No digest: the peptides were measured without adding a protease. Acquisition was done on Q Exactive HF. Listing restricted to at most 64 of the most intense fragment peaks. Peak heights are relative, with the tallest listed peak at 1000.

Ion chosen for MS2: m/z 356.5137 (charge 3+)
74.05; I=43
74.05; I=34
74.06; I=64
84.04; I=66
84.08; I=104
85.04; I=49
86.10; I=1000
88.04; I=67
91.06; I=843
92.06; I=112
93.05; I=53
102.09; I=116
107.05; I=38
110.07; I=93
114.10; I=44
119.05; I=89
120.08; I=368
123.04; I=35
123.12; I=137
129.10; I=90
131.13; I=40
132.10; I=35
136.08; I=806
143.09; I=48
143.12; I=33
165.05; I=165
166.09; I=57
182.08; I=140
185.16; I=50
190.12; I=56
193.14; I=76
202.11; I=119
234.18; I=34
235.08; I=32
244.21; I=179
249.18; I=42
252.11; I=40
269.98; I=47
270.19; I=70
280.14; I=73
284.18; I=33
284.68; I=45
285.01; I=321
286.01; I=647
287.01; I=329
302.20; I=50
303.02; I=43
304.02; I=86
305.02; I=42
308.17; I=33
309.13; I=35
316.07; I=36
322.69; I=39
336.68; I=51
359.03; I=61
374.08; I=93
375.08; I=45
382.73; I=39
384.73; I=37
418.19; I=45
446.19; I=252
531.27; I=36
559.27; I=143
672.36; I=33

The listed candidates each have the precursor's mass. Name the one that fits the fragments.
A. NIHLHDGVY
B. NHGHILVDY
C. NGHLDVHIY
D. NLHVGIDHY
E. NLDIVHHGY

B, peptide NHGHILVDY. Compare the matched b and y ions: 2 for A, 8 for B, 2 for C, 1 for D and 1 for E.

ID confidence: firm
Fragment matches:
86.10 → Imm-L/I
88.04 → Imm-D
110.07 → Imm-H
136.08 → Imm-Y
182.08 → y_1
235.08 → b_2-17
252.11 → b_2
280.14 → b_5(2+)
308.17 → internal GHI
309.13 → b_3
336.68 → b_6(2+)
418.19 → a_4
446.19 → b_4
531.27 → a_5
559.27 → b_5
672.36 → b_6